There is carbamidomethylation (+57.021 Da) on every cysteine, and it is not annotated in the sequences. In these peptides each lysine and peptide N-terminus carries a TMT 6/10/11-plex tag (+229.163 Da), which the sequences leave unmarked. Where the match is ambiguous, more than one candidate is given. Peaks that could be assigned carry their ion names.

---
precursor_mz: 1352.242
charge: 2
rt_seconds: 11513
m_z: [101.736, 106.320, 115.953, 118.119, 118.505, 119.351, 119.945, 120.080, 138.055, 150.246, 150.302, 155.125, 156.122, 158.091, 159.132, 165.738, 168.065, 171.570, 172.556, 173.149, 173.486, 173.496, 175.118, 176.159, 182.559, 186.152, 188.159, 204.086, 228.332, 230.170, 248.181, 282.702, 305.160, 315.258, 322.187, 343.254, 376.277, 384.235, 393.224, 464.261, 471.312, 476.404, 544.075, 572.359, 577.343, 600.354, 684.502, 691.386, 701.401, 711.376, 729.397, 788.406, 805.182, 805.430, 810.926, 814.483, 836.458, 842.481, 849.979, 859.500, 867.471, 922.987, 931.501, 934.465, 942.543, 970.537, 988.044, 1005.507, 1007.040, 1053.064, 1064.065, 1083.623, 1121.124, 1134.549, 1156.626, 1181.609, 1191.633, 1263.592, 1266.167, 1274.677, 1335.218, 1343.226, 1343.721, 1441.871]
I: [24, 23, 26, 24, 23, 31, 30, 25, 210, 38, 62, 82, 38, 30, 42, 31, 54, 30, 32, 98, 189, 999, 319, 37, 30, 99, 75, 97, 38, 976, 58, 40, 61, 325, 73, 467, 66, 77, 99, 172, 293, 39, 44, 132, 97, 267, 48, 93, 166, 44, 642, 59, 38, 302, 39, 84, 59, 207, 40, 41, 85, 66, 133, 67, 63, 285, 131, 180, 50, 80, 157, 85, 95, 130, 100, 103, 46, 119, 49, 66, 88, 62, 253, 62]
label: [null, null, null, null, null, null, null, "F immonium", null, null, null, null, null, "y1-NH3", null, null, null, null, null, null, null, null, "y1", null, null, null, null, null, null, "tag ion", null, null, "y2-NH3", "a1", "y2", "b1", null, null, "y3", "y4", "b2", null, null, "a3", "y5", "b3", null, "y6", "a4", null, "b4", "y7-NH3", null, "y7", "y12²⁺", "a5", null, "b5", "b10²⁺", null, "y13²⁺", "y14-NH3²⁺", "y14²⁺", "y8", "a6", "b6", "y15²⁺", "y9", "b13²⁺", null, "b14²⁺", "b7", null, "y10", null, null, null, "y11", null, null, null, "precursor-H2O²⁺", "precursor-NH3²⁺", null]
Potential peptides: {"LQEEIQLKEEAENNLAAFR": "99%"}
Modifications: only the fixed ones
Chemical formula: C113[13C]8H197N29[15N]2O38
Calculated monoisotopic mass: 2702.4645 Da
Explained intensity: 65%
Bond coverage: 18 of 18
Stretches of unproven order: none

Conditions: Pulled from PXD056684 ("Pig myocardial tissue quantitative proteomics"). Sample organism: Sus scrofa domesticus. Sample details: strain: Large White; material: myocardial tissue. The enzyme used for digestion was trypsin. Fragmentation: HCD; instrument: Orbitrap Fusion.